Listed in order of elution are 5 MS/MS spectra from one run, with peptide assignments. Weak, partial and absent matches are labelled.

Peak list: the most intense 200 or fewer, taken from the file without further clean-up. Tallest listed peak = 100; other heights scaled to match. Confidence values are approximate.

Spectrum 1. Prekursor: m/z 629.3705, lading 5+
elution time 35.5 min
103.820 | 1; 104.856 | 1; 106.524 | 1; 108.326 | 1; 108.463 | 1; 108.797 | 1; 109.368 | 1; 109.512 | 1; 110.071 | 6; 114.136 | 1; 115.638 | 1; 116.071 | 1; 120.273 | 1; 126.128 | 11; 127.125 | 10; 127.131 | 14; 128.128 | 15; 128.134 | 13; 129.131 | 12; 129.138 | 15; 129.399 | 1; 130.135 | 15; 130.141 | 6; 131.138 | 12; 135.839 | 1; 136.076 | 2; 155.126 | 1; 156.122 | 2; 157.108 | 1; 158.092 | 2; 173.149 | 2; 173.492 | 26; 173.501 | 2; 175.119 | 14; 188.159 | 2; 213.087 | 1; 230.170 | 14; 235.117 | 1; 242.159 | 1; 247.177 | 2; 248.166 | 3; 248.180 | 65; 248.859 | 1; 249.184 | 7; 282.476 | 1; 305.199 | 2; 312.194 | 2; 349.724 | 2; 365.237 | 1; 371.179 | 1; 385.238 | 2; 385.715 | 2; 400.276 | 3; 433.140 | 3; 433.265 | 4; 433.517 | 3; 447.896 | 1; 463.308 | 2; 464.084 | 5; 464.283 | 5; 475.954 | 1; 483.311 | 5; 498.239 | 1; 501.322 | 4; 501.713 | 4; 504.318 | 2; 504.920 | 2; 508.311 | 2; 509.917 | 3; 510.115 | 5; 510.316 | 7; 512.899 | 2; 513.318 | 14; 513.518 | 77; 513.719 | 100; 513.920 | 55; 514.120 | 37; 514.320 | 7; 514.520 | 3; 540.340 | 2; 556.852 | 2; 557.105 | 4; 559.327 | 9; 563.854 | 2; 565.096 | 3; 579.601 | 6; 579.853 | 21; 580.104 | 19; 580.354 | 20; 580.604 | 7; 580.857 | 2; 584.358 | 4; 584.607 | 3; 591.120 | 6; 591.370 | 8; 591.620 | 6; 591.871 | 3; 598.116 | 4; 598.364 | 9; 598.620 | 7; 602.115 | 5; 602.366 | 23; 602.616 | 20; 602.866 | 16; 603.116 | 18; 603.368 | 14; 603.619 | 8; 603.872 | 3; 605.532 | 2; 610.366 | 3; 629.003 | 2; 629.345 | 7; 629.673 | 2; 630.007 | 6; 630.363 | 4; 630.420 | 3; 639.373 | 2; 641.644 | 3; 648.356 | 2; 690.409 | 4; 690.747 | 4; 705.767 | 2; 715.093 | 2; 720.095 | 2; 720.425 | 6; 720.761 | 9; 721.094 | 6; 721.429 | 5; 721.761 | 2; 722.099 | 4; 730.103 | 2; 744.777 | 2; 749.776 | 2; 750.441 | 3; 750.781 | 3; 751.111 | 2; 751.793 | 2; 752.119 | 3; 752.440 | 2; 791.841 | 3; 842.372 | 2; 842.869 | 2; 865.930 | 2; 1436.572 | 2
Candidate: no peptide assigned

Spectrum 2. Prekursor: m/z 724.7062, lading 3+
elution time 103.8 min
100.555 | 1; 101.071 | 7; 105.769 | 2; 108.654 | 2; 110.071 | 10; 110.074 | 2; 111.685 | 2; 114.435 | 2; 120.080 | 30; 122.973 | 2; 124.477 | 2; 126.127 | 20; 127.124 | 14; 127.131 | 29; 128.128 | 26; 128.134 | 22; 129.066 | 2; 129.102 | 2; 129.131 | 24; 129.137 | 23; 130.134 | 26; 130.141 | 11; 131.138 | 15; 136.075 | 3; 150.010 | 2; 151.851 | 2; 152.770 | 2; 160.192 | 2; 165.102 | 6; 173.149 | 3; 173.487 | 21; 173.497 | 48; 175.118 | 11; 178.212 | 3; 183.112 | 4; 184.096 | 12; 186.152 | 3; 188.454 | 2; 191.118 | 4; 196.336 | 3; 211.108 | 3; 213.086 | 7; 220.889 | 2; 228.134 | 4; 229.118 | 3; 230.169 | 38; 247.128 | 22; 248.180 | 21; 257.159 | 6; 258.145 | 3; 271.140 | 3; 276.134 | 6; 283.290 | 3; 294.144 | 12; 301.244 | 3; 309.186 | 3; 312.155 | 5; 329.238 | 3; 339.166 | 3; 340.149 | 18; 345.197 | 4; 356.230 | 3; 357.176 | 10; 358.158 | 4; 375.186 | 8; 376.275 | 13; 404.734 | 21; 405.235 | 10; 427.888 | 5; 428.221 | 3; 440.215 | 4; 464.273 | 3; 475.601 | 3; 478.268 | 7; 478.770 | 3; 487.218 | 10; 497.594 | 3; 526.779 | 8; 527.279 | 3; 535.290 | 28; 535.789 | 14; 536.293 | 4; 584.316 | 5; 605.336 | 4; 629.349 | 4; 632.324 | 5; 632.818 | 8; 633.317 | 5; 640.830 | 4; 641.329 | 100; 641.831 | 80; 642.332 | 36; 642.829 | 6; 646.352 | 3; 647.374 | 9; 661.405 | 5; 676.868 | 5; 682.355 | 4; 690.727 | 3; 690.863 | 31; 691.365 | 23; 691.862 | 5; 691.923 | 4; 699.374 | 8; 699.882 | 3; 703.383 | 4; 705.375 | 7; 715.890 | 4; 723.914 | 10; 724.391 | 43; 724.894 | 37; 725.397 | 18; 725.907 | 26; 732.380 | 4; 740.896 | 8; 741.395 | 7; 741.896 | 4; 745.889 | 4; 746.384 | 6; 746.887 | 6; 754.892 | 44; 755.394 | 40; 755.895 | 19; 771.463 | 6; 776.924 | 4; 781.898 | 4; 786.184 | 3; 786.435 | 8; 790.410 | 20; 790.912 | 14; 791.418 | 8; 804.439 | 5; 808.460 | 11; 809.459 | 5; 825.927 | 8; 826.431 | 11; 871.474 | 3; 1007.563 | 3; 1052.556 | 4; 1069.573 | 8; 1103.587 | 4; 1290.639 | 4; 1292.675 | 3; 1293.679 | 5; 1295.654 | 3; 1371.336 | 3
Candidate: no peptide assigned

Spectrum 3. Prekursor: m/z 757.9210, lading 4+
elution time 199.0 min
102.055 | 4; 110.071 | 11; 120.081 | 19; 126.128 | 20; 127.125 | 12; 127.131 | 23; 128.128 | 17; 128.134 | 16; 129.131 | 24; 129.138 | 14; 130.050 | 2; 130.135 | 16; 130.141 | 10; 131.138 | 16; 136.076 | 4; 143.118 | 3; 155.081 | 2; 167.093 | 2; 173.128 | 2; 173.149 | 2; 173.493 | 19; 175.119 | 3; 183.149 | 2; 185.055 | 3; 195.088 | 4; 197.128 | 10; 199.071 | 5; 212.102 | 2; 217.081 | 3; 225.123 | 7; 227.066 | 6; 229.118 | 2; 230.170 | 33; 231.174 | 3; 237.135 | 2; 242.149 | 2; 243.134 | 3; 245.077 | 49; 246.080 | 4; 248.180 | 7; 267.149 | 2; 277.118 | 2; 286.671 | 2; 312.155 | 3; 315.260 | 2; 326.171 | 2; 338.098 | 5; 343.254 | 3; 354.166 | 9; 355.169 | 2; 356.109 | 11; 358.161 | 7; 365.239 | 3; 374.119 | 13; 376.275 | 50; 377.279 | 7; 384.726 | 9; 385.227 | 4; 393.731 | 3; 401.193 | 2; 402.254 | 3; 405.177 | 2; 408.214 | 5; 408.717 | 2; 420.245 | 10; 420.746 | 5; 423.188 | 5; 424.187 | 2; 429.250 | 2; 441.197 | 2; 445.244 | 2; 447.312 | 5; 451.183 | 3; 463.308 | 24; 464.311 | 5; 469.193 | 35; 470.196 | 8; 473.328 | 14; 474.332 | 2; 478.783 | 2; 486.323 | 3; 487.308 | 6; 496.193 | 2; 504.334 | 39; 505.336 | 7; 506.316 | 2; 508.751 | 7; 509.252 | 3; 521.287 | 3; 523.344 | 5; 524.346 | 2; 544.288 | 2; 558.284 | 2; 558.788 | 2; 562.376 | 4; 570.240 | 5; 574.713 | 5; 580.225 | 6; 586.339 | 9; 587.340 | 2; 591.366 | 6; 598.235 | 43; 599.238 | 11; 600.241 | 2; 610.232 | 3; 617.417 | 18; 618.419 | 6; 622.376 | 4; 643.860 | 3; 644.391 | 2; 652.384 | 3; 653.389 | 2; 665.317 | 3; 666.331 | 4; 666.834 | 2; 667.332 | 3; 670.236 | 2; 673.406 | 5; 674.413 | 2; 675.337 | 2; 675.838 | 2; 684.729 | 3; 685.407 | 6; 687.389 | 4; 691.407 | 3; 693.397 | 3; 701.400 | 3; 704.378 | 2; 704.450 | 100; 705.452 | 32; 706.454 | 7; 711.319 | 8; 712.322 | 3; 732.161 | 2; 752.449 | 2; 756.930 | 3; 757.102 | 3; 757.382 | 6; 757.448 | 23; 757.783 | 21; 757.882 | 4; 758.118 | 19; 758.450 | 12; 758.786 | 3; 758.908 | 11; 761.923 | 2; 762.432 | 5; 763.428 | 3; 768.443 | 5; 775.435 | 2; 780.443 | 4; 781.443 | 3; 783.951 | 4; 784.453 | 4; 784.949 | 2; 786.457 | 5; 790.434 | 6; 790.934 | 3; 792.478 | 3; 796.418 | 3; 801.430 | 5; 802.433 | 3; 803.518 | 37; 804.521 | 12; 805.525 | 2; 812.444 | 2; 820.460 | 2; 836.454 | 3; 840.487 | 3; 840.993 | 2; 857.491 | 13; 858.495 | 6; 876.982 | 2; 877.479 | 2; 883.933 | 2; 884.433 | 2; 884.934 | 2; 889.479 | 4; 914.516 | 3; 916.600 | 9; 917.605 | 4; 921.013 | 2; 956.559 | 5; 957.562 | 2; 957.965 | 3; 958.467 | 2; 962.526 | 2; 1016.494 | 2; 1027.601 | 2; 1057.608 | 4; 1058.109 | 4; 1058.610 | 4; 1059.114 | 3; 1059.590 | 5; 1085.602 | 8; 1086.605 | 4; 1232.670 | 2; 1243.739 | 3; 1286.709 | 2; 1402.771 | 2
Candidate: no confident match

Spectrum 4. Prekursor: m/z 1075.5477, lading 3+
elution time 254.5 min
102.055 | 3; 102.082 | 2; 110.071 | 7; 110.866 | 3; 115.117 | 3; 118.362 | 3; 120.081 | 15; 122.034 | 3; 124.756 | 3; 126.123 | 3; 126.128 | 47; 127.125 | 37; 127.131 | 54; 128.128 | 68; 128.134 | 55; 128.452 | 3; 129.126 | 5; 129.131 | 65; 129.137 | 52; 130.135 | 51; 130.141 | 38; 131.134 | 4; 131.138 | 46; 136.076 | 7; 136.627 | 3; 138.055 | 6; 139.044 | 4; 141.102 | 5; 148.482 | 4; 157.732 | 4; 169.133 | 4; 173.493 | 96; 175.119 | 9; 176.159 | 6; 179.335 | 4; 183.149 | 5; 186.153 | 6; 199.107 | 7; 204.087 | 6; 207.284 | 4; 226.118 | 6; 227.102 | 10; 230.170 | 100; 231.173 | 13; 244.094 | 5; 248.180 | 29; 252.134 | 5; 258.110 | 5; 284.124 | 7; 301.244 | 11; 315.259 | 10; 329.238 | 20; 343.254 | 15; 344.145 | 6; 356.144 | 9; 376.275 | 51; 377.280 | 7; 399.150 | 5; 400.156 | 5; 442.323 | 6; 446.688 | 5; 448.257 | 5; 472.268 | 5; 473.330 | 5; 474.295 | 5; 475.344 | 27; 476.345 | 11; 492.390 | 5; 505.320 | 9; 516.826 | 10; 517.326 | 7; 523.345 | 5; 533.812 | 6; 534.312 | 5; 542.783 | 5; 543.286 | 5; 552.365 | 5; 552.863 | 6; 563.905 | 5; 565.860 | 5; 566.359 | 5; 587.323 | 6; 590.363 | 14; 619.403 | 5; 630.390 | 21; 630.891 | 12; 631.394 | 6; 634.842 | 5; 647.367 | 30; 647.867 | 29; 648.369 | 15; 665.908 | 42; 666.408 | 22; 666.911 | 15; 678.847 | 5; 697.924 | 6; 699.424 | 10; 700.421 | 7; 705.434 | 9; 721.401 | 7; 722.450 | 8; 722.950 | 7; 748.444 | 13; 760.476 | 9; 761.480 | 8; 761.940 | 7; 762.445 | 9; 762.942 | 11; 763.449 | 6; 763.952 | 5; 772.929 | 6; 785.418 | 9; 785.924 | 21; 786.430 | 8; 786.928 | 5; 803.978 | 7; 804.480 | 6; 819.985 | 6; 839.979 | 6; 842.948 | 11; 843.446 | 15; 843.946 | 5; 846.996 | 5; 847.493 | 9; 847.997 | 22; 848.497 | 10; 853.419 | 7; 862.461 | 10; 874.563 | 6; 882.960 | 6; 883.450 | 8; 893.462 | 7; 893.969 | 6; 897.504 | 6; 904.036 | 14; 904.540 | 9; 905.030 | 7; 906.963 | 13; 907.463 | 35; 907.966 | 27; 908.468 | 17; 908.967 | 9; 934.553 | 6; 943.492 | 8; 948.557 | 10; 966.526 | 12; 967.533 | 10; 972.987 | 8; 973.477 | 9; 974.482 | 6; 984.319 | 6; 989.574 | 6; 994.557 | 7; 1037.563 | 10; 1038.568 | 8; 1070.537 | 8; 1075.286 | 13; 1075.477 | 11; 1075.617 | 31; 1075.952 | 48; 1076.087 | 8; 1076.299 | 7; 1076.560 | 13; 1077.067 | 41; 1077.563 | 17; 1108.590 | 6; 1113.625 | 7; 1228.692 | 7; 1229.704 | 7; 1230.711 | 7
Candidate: unidentified

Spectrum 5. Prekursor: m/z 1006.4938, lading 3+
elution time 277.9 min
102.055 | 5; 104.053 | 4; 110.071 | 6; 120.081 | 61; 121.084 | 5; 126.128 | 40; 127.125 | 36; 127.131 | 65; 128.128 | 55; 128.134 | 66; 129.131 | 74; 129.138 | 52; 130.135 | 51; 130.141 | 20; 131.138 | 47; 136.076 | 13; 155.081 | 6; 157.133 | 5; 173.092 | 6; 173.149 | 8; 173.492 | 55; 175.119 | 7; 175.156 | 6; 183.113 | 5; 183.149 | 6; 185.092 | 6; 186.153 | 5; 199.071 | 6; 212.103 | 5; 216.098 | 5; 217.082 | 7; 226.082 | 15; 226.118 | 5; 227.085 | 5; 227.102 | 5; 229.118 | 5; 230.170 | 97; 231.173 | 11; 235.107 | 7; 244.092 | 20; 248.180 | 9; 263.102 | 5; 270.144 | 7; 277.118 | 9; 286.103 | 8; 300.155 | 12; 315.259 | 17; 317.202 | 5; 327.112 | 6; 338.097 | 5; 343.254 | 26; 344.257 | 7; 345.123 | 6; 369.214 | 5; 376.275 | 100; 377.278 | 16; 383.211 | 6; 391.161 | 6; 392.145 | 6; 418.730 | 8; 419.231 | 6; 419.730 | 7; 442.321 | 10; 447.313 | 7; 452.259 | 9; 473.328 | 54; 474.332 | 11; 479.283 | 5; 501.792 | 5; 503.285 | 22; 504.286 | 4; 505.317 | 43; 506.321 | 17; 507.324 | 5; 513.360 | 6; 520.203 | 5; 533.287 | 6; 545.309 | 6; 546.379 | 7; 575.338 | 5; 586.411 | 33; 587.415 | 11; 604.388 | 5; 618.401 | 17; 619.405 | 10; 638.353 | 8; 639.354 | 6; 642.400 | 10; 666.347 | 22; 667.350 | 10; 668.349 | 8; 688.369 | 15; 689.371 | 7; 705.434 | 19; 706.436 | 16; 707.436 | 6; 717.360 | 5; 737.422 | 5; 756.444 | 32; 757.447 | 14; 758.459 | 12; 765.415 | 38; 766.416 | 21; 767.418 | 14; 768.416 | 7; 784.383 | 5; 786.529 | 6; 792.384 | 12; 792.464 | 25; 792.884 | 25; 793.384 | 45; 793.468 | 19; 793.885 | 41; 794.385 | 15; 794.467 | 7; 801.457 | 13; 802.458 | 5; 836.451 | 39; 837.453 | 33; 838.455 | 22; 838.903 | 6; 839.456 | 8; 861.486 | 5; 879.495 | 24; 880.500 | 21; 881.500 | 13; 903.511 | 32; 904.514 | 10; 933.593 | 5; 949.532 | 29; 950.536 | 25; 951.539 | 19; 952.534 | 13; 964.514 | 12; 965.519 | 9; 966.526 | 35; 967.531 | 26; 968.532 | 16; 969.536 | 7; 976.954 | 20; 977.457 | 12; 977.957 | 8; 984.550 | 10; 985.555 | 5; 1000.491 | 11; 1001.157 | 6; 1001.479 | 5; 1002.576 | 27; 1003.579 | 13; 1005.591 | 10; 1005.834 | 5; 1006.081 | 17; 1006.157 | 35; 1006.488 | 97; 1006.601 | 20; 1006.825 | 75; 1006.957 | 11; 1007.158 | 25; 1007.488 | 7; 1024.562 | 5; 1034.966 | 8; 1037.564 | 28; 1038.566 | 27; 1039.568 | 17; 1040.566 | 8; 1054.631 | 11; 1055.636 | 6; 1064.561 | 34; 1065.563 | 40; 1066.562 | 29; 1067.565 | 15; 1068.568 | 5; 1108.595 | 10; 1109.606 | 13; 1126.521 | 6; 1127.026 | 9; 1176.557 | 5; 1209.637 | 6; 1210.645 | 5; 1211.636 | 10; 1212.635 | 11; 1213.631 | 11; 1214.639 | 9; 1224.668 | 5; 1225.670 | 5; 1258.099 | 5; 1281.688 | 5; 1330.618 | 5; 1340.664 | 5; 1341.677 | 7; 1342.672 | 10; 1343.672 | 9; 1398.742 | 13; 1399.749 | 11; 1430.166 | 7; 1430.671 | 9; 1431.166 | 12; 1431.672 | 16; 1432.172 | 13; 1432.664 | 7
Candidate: no confident match
Some peaks fit a peptide that may have been co-isolated: [TMT6plex]-LVAENFVSESLSIPSC[Carbamidomethyl]PLEELPK[TMT6plex] (3+, m/z 1006.22): y1 = 376.275; b2 = 442.321; y2 = 473.328; b3 = 513.360; y3 = 586.411; b4 = 642.400; b5 = 756.444; b6 = 903.511; b7 = 1002.576; y7 = 1054.631; y10 = 1398.742

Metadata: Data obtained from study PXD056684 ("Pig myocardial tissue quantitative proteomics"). Derived from Sus scrofa domesticus. The study asks how low cumulative doses of doxorubicin affect the myocardium of pigs with pre-existing left ventricular pressure overload from aortic banding. Sixteen pigs were split into control, doxorubicin, banding and banding plus doxorubicin groups, and the heart tissue was analysed by TMT10plex quantitative proteomics, with groups mixed within each multiplex run. Recorded for this sample: strain: Large White; material: myocardial tissue. For digestion, trypsin was used. The spectra come from Orbitrap Fusion, and fragmentation was by HCD.